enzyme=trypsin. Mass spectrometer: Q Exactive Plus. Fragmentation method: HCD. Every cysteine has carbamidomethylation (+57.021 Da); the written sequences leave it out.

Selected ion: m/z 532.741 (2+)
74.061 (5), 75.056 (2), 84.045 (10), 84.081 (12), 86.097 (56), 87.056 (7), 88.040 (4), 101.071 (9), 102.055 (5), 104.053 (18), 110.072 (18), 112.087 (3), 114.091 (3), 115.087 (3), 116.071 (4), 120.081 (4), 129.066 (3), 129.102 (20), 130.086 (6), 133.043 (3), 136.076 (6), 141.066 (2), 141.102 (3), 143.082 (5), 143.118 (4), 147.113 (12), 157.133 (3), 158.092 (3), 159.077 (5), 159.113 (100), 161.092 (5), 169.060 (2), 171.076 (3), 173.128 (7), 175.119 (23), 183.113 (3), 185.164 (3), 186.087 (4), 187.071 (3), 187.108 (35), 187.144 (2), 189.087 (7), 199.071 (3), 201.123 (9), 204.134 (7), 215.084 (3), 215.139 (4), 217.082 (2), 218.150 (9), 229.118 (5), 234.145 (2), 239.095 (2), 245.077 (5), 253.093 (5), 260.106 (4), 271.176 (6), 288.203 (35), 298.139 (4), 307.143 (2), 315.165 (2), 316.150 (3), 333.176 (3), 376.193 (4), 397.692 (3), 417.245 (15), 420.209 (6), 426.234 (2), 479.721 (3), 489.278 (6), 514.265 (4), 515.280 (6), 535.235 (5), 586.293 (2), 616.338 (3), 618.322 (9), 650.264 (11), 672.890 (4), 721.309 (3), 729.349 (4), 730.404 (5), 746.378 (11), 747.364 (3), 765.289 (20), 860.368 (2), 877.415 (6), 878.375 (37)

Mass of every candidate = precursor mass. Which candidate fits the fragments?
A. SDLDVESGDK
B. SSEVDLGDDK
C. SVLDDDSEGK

C, peptide SVLDDDSEGK.

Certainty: 99%
Annotated peaks: 84.05 (Imm-E-18), 84.08 (Imm-K-17), 86.10 (Imm-L/I), 88.04 (Imm-D), 102.06 (Imm-E), 129.10 (y1-18), 130.09 (y1-17), 147.11 (y1), 159.08 (int EG-28), 159.11 (a2), 169.06 (int EG-18), 187.07 (int EG), 187.11 (b2), 189.09 (int SE-28), 199.07 (int SE-18), 201.12 (int LD-28), 204.13 (y2), 217.08 (int SE), 229.12 (int LD), 315.17 (y3-18), 316.15 (y3-17), 333.18 (y3), 420.21 (y4), 535.24 (y5), 650.26 (y6), 765.29 (y7), 860.37 (y8-18), 878.38 (y8)